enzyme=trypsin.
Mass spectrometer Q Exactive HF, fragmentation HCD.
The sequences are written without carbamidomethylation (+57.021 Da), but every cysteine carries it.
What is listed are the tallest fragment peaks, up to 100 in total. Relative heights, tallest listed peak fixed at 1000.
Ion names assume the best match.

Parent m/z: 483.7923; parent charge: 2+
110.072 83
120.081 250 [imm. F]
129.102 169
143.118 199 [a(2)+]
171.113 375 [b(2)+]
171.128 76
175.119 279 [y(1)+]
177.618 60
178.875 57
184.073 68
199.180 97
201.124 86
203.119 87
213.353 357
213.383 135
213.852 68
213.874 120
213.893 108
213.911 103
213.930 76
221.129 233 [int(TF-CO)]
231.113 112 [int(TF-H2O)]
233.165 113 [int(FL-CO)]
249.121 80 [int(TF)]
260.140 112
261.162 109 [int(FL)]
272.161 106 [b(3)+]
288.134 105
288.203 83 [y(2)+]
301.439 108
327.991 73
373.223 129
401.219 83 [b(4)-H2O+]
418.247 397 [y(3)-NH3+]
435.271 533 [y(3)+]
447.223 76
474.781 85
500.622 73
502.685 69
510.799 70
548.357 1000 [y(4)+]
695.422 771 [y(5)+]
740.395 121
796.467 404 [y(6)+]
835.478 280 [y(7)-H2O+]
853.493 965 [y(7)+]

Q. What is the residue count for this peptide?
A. The peptide is 8 residues long.

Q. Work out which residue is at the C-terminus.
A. Arginine, i.e. R.

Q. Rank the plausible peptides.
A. LGTFLFLR (0.99)

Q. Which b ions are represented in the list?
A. b2 and b3.

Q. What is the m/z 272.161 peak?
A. That's b(3)+ at m/z 272.161, in other words the first 3 residues (LGT), charge 1+.

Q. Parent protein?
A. Uncharacterized protein si:ch211-210c8.6 (si:ch211-210c8.6, A0A8M9PFL7), residues 74 to 81.

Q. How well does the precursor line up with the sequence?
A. Referenced to the computed m/z of 483.7922, the error is +0.2 ppm.